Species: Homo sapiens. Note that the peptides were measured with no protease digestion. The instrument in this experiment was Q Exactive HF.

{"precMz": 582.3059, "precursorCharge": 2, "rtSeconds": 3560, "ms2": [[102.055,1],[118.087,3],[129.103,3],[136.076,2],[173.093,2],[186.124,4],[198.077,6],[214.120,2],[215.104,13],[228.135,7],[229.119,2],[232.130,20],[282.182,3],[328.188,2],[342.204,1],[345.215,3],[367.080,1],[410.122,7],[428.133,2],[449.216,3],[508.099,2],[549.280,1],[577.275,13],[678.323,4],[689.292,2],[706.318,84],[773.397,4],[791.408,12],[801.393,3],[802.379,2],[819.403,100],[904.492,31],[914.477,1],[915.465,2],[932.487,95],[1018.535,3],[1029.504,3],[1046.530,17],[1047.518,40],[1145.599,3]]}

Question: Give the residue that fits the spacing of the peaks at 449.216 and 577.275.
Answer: Spacing 128.059 -> glutamine (Q), residue mass 128.059.

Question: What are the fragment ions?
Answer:
m/z 118.09: y1 +V
m/z 232.13: y2 +N
m/z 345.22: y3 +L
m/z 449.22: b3 +REY
m/z 577.28: b4 +Q
m/z 706.32: b5 +E
m/z 819.40: b6 +L
m/z 932.49: b7 +L
m/z 1046.53: b8 +N
m/z 214.12: y2-H2O
m/z 215.10: y2-NH3
m/z 328.19: y3-NH3
m/z 689.29: b5-NH3
m/z 801.39: b6-H2O
m/z 802.38: b6-NH3
m/z 914.48: b7-H2O
m/z 915.47: b7-NH3
m/z 1029.50: b8-NH3
m/z 549.28: a4
m/z 678.32: a5
m/z 791.41: a6
m/z 904.49: a7
m/z 1018.54: a8
m/z 228.14: internal-LN
m/z 102.06: Imm-E
m/z 136.08: Imm-Y

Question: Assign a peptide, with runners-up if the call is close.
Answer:
1. REYQELLNV (99%)

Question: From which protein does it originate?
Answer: Peripherin (PRPH, P41219), residues 377 to 385.